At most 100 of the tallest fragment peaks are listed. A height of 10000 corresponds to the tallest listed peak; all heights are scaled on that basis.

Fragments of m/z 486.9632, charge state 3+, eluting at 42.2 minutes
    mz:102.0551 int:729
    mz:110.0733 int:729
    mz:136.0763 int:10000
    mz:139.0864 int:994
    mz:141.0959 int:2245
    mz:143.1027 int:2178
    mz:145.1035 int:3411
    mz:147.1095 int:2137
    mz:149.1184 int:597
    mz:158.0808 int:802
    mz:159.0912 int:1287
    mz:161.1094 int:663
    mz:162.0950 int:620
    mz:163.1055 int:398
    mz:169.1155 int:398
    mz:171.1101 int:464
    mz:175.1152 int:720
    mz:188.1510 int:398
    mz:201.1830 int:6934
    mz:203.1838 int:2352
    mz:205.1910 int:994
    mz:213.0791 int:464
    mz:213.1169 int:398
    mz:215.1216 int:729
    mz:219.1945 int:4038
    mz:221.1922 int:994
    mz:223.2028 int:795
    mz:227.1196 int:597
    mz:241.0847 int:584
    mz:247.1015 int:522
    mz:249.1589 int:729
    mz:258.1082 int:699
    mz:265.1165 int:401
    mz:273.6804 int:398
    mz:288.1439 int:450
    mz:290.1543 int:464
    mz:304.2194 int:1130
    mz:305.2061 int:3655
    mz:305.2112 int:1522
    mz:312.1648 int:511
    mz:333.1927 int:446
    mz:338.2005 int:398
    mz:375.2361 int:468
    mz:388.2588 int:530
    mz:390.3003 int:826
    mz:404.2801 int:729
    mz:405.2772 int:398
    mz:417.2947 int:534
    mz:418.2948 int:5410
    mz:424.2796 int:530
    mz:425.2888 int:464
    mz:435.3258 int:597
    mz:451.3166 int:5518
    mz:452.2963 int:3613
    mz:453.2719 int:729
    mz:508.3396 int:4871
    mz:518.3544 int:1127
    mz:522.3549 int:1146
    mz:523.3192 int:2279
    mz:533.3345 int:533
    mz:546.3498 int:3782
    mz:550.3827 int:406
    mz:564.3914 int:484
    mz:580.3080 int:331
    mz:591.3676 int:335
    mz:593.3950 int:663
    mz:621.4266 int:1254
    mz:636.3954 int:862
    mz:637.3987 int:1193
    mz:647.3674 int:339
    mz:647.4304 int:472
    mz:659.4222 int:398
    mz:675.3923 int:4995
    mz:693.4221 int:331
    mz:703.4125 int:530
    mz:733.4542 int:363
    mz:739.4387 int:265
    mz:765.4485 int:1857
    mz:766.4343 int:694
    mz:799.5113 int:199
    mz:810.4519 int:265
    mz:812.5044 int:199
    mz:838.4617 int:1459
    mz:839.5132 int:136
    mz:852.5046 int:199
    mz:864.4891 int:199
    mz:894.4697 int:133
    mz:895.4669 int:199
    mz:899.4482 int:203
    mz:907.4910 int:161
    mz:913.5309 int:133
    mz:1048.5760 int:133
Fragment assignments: y1 at 451.3166, y2 at 508.3396, y3 at 621.4266, y5 at 913.5309, b1 at 418.2948, b2 at 546.3498, b3 at 675.3923, b4 at 838.4617, a1 at 390.3003, a2 at 518.3544, Imm-E at 102.0551, Imm-Y at 136.0763, tag ion at 305.2112
Assignment: [iTRAQ8plex]-LQEYLGK[iTRAQ8plex] (prob. 99%)
Mods: an iTRAQ 8-plex tag on the N-terminus and an iTRAQ 8-plex tag on K7; Elemental formula: C53[13C]14H111N15[15N]2O18; Theoretical neutral mass: 1457.8703 Da; Precursor error: -1.8 ppm; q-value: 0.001; Protein: La-related protein 1 (LARP1, Q6PKG0); Stretches of unproven order: none

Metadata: Sample species: Homo sapiens. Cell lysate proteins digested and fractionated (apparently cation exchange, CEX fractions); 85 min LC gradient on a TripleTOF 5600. The sample: strain: Calu-3; material: cells. The proteins were cleaved with trypsin. MS instrument: TripleTOF 5600.